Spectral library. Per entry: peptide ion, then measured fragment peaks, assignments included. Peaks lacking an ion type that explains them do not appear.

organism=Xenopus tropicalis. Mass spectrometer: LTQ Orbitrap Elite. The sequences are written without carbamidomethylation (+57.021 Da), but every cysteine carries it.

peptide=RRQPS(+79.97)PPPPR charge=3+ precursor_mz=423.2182
157.109 5 b(2)²⁺
175.120 18 y(1)
221.138 18 b(3)²⁺
282.168 10 y(5)²⁺
304.175 100 b(5)-H3PO4²⁺
390.558 21 prec-H3PO4³⁺
449.752 8 b(8)-H3PO4²⁺
466.277 36 y(4)
563.330 65 y(5)
607.339 7 b(5)-H3PO4
Reliability: 0.99